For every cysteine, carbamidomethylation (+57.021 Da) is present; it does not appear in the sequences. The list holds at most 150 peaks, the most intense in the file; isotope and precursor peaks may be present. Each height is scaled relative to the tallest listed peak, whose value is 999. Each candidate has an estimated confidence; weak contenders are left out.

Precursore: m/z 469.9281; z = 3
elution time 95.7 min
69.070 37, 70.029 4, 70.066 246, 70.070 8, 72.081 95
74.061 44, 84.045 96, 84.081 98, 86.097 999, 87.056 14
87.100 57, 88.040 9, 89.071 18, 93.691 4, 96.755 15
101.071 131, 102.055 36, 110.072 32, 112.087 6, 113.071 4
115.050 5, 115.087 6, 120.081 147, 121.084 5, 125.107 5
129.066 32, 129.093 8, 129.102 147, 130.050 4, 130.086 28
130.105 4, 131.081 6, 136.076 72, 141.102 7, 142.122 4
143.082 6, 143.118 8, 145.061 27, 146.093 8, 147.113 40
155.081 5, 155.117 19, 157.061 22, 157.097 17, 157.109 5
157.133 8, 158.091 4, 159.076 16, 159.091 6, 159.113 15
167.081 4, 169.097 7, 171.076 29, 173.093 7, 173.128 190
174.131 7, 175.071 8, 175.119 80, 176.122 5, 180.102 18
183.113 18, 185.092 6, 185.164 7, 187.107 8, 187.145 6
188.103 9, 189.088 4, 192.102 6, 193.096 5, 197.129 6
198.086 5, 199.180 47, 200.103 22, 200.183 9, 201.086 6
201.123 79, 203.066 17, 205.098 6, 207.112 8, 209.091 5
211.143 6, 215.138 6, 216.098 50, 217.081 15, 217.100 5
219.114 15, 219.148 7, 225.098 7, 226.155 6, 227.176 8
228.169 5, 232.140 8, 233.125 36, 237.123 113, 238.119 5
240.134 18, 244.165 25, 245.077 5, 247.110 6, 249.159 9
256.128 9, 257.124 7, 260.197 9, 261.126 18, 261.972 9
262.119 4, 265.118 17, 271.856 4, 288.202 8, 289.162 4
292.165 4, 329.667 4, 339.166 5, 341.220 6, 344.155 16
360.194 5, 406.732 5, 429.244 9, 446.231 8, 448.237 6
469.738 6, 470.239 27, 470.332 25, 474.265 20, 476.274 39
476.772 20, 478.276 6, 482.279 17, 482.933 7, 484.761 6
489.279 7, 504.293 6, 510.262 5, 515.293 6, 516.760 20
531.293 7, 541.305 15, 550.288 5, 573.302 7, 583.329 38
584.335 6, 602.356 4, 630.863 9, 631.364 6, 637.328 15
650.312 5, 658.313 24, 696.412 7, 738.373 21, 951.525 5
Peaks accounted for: 175.119 (y1 +R) | 288.202 (y2 +L) | 482.279 (y4 +GH) | 583.329 (y5 +T) | 292.165 (y5²⁺) | 696.412 (y6 +I) | 476.274 (y9²⁺ +PSA) | 201.123 (b2 +IS) | 157.109 (y1-H2O) | 158.091 (y1-NH3) | 531.293 (y10-H2O²⁺) | 183.113 (b2-H2O) | 240.134 (b3-H2O) | 173.128 (a2) | 129.066 (int GA) | 131.081 (int SA-CO) | 145.061 (int SG) | 157.097 (int PS-CO) | 159.076 (int SA) | 167.081 (int PS-H2O) | 185.092 (int PS) | 187.145 (int IT-CO) | 197.129 (int IT-H2O) | 198.086 (int SGA-H2O) | 200.103 (int AQ) | 215.138 (int IT) | 216.098 (int SGA) | 238.119 (int PSA-H2O) | 256.128 (int PSA) | 257.124 (int GAQ) | 344.155 (int SGAQ) | 70.066 (immonium P) | 74.061 (immonium T) | 84.045 (immonium Q-NH3) | 86.097 (immonium L/I) | 101.071 (immonium Q) | 110.072 (immonium H) | 112.087 (immonium R-NH3) | 87.100 (immonium L/I iso1) | 174.131 (a2 iso1) | 176.122 (y1 iso1) | 217.100 (int SGA iso1) | 476.772 (y9²⁺ iso1) | 584.335 (y5 iso1)
Likeliest peptide: ISGAQPSAITGHLR (fairly confident)
Elemental formula: C60H102N20O19 | Theoretical neutral mass: 1406.7630 Da | Mass error: -0.4 ppm | Intensity explained: 58% | Cleavages seen: 7 of 13 | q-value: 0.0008 | Protein: Eukaryotic translation initiation factor 6 (EIF6, B3RIN6) | Residues: 224-237 | Precursor neutral mass: 1406.762 Da | Residues whose order the peaks leave open: I1-S2, G3-Q5, P6-A8, G11-H12

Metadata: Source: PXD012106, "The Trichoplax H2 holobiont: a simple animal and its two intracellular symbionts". Sample source (organism): Trichoplax sp. H2. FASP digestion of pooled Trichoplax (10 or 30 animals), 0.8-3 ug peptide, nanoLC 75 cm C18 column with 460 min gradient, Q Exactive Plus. Recorded for this sample: material: whole animals. Proteolysis was carried out with trypsin. The method of fragmentation was HCD.